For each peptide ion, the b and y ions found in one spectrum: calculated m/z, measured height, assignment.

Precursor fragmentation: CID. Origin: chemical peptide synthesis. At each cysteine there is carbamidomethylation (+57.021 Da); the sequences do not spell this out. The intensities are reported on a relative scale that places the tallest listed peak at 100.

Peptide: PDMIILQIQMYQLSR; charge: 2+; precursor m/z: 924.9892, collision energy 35
262.151	2	y2
344.127	17	b3
375.235	11	y3
457.212	33	b4
503.294	31	y4
519.774	2	y8^2+
570.296	42	b5
583.803	3	y9^2+
640.345	1	y10^2+
666.357	49	y5
683.380	44	b6
696.887	8	y11^2+
753.429	4	y12^2+
797.397	58	y6
811.438	64	b7
876.463	4	y14^2+
1038.540	82	y8
1052.581	26	b9
1166.599	100	y9
1183.621	26	b10
1279.683	98	y10
1346.685	22	b11
1392.767	42	y11
1474.743	14	b12
1505.851	8	y12
1587.827	15	b13
1636.891	1	y13
1674.859	8	b14

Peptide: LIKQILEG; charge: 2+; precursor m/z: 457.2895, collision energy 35
205.082	15	y2
227.175	28	b2
298.710	2	b5^2+
318.166	16	y3
355.270	10	b3
400.747	3	y7^2+
419.773	95	b7^2+
431.250	4	y4
483.329	9	b4
559.309	6	y5
596.413	25	b5
687.404	100	y6
709.497	59	b6
800.488	5	y7

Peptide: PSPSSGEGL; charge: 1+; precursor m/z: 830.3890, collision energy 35
369.177	3	b4
456.209	2	b5
462.219	3	y5
513.230	2	b6
549.251	2	y6
642.273	21	b7
646.304	100	y7
699.294	8	b8
733.336	6	y8

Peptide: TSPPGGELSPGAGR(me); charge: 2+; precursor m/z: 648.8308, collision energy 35
471.267	2	y5
554.791	100	y12^2+
558.299	2	y6
626.278	1	b7
826.394	2	b9
1011.522	2	y11

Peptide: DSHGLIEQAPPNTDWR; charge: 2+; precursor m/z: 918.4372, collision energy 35
361.198	13	y2
397.147	2	b4
510.231	8	b5
577.273	1	y4
623.315	11	b6
752.357	8	b7
788.369	5	y6
817.408	17	y14^2+
860.924	12	y15^2+
880.416	15	b8
885.421	100	y7
951.453	69	b9
956.458	18	y8
1048.506	2	b10
1084.517	8	y9
1213.560	21	y10
1259.601	2	b12
1326.644	11	y11
1360.649	2	b13
1439.728	2	y12
1475.676	17	b14
1496.749	9	y13
1661.755	2	b15

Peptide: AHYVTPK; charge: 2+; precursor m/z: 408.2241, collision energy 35
147.113	6	y1
209.103	63	b2
236.121	1	b4^2+
244.166	11	y2
304.176	1	y5^2+
335.171	4	b6^2+
345.213	9	y3
372.167	50	b3
372.706	23	y6^2+
444.282	18	y4
471.235	6	b4
572.283	15	b5
607.345	100	y5
669.336	5	b6

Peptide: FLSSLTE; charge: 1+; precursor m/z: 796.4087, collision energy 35
249.108	7	y2
261.160	9	b2
348.192	10	b3
362.192	5	y3
435.224	22	b4
449.224	10	y4
536.256	27	y5
548.308	100	b5
649.356	67	b6